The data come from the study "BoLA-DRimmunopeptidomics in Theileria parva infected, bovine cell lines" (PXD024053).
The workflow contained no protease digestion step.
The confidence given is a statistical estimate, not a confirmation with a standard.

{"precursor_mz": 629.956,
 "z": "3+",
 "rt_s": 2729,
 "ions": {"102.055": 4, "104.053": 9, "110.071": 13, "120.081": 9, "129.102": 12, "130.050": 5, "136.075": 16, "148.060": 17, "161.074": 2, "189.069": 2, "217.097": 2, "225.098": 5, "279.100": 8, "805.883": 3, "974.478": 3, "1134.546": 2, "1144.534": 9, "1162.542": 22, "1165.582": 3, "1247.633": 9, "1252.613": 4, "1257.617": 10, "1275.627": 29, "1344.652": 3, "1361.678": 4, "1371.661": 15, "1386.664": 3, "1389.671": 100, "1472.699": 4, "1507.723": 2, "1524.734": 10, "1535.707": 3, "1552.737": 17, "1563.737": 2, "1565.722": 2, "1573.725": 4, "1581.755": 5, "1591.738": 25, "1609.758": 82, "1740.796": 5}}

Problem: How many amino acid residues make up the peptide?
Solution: 16 amino acid residues.

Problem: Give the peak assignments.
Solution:
1389.671: b12
1609.758: b14
1275.627: b11
1591.738: b14-H2O
1162.542: b10
1552.737: b13
148.060: y1
136.075: immonium Y
1371.661: b12-H2O
110.071: immonium H
1257.617: b11-H2O
1524.734: a13
1144.534: b10-H2O
1247.633: a11
104.053: immonium M
279.100: y2
130.050: y1-H2O
1581.755: a14
225.098: b2
1740.796: b15
1361.678: a12
102.055: immonium E
1535.707: b13-NH3
189.069: int(GM)
161.074: int(GM-CO)
1134.546: a10

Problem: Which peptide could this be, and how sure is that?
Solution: HSSTYRLESTLNYGME
Certainty: high, 99%
Other possibilities: n/a

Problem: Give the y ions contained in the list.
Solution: y1 and y2.

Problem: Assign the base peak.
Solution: What appears at m/z 1389.671 is b12, namely the first 12 residues (HSSTYRLESTLN), charge 1+.

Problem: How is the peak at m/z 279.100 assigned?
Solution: m/z 279.100: y2, the last 2 residues (ME), charge 1+.